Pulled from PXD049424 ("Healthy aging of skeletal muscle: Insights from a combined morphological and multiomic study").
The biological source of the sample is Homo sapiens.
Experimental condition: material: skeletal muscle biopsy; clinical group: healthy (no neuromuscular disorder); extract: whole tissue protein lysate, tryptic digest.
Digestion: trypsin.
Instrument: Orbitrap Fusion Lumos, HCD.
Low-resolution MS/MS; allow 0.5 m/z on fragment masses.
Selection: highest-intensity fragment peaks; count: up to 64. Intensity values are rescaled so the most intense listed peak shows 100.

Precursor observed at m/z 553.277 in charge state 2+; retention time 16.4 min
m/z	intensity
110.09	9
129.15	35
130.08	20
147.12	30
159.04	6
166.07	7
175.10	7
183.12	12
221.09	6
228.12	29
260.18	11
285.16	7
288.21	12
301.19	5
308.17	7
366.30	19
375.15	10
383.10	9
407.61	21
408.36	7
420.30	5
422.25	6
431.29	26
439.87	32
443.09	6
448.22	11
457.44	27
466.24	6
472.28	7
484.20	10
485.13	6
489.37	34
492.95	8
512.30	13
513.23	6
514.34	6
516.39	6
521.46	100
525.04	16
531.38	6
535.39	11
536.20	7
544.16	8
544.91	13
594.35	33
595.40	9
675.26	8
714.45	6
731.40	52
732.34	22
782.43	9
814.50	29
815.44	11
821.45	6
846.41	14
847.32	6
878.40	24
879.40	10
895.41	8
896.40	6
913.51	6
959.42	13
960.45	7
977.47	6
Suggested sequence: GAVM(ox)HYGNLK 0.99
Modifications: oxidation on M4
Chemical formula: C48H76N14O14S
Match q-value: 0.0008
Protein: Myosin-2 (MYH2, Q9UKX2)
Protein's organism: Homo sapiens
Measured neutral mass: 1104.539 Da
Termini: one end was not made by the enzyme
Order not shown by the fragments: none
Fragment ions: 110.09 imm. H, 129.15 b2 or y1-H2O, 147.12 y1, 228.12 b3, 260.18 y2, 366.30 y6++, 375.15 b4, 431.29 y4, 439.87 y7++, 489.37 y8++, 512.30 b5, 525.04 y9++, 594.35 y5, 595.40 y5 isotope, 675.26 b6, 731.40 y6, 732.34 b7, 846.41 b8, 847.32 b8 isotope, 878.40 y7, 879.40 y7 isotope, 959.42 b9, 977.47 y8